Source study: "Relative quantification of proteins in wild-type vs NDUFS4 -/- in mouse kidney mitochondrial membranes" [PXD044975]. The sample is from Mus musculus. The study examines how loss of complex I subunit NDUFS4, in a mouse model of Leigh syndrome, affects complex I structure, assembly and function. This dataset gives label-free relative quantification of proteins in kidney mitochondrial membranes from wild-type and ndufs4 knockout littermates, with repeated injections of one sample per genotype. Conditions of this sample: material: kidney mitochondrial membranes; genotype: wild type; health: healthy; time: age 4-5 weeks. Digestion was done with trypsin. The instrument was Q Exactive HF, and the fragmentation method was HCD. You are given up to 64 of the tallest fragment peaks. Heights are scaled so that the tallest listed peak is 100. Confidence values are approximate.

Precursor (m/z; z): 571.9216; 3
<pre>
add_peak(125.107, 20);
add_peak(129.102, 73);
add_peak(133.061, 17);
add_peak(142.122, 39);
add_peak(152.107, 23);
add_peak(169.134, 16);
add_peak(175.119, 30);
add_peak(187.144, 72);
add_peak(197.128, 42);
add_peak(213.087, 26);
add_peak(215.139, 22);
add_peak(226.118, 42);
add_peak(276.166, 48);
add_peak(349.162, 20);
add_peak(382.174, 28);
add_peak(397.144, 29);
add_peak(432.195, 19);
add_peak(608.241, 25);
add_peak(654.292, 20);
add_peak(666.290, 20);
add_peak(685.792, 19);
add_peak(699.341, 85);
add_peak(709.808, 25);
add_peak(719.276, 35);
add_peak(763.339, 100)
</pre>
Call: LTEPNHGSDPGGM[+15.9949]ETR
Assignment confidence: 90%
PTMs: oxidation on M13
Molecular formula: C68H108N22O28S
Calculated mass: 1712.7424 Da
Matched intensity: 63%
Backbone bonds with an ion: 6 of 15
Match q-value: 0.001
Measured neutral mass: 1712.743 Da
Termini: one end was not made by the enzyme
Residues whose order the peaks leave open: L1-T2, P4-D9, G11-E14
Annotated peaks: 175.119 is y1+, 187.144 is a2+, 197.128 is b2-H2O+, 213.087 is int(DP), 215.139 is b2+, 276.166 is y2+, 349.162 is int(PNH), 382.174 is y7++, 397.144 is int(HGSD), 608.241 is int(PNHGSD), 666.290 is y6+, 685.792 is y13++, 699.341 is y7-CH4SO+, 763.339 is y7+